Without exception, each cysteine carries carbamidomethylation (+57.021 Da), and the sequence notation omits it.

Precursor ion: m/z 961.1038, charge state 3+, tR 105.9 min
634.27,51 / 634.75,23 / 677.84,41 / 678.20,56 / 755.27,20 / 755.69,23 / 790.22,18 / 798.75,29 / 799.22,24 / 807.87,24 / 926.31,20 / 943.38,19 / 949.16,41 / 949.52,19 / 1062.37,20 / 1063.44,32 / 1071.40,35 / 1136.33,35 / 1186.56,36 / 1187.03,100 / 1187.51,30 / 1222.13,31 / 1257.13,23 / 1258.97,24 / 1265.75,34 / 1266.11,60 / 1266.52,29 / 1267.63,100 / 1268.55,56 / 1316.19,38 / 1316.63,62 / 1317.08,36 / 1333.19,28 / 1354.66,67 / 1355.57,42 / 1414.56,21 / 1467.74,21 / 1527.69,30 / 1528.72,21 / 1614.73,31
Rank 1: SYTSATFDCHLMISPVDDYLEAFAK - near certain, 99%
Elemental formula: C129H189N29O42S2 | Monoisotopic mass: 2880.2986 Da | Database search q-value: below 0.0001 | Neutral mass: 2880.290 Da | Residues the ladder does not order: S1-Y2, D8-M12, P15-V16, D17-A22, F23-K25
Explained peaks: y11^2+ at 634.27; y12^2+ at 677.84; b13-H2O^2+ at 755.27; b14-H2O^2+ at 798.75; b14^2+ at 807.87; y18^2+ at 1062.37; y9 at 1071.40; y19^2+ at 1136.33; y20^2+ at 1187.03; y21^2+ at 1222.13; b22^2+ at 1258.97; y22^2+ at 1265.75; y11 at 1267.63; y11 M+1 at 1268.55; y23^2+ at 1316.19; y12 at 1354.66; y12 M+1 at 1355.57; b12 at 1414.56; y13 at 1467.74; b13 at 1527.69; b13 M+1 at 1528.72; b14 at 1614.73

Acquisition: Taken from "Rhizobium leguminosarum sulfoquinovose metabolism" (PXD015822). The sample was obtained from Rhizobium cf. leguminosarum. Recorded for this sample: material: whole cell lysate; treatment: sulfoquinovose. The peptides result from digestion with trypsin. How were the spectra acquired? On LTQ Orbitrap Elite, using CID. Low-resolution MS/MS; allow 0.5 m/z on fragment masses.